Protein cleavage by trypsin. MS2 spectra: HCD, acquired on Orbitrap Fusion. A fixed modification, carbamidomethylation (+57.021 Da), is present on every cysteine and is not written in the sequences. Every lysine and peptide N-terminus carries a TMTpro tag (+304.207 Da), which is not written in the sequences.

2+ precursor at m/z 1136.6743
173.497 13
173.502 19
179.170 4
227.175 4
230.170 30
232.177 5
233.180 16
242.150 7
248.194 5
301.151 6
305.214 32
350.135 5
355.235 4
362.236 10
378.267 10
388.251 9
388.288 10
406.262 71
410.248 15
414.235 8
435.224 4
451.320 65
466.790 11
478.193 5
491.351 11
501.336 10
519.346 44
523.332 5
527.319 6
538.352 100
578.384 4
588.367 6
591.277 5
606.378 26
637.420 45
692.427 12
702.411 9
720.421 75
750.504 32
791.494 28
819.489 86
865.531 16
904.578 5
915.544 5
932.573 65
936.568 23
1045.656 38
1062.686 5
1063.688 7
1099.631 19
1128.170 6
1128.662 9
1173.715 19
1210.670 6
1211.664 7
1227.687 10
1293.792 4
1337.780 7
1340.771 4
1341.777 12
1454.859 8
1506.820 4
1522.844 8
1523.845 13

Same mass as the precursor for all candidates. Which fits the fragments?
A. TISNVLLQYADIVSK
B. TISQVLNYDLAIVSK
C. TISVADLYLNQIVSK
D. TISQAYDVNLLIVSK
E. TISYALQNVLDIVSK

A.

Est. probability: 0.99
Identified fragments:
y2 538.35
b5 819.49
b4 720.42
b1 406.26
b6 932.57
y1 451.32
y3 637.42
b2 519.35
b7 1045.66
y4 750.50
intact tag 305.21
a5 791.49
b3 606.38
y6 936.57
b8 1173.72
y7 1099.63
y5 865.53
b11 isotope 1523.85
a4 692.43
a2 491.35
a1 378.27
y8 1227.69
b2-H2O 501.34
b4-H2O 702.41
int ISNV 414.24
b11 1522.84
y8-NH3 isotope 1211.66
int LQ 242.15
y8-NH3 1210.67
int SNV 301.15
parent-NH3++ 1128.17
b3-H2O 588.37
a6 904.58
int YAD 350.14
b6-NH3 915.54
int QYAD 478.19
a3 578.38
int LL 227.18
y9 1340.77
int LLQ 355.24